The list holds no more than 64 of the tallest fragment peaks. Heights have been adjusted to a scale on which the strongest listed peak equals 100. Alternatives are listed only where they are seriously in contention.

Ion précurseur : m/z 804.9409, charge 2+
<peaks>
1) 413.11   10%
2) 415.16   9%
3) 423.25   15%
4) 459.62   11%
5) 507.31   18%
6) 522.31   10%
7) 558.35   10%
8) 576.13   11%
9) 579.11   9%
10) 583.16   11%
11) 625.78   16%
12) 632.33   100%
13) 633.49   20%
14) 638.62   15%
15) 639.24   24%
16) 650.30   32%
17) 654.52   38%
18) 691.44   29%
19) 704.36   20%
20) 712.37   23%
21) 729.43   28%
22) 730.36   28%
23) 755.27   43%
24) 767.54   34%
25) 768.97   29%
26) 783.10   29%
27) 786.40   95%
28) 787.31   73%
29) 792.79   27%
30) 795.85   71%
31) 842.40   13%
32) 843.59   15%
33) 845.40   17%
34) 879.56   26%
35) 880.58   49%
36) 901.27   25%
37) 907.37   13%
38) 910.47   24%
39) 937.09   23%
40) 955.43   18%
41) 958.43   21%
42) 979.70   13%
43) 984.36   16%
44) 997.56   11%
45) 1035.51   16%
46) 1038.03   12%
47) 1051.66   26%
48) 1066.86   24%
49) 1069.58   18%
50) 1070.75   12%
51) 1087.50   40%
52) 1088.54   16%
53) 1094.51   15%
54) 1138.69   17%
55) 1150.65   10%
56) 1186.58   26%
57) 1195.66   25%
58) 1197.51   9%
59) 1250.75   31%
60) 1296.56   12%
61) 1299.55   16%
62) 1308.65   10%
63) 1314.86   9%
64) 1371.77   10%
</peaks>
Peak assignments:
y5: 507.31
y6 +F: 654.52
y7 +L: 767.54
y8 +L: 880.58
y9 +V: 979.70
y10 +S: 1066.86
y12 +PS: 1250.75
b7: 729.43
b8 +L: 842.40
b9 +L: 955.43
b12 +FLV: 1314.86
b13 +G: 1371.77
b7-NH3: 712.37
precursor-H2O^2+: 795.85
Sequence: ENDPSSVLLFLVGSK[+4.0251]
Est. probability: 99%
Modified residues: a SILAC label on K15; Theoretical neutral mass: 1607.8708 Da; Error: -2.2 ppm; Intensity explained: 25%; Backbone bonds with an ion: 9 of 14; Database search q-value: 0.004; From protein: Ras-related protein Rab-34 (RAB34, Q9BZG1); Protein positions: 153-167; Measured neutral mass: 1607.867 Da

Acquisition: The sample derives from Homo sapiens. enzyme=trypsin. The spectra were recorded on LTQ Orbitrap Elite. Low-resolution MS/MS; allow 0.5 m/z on fragment masses.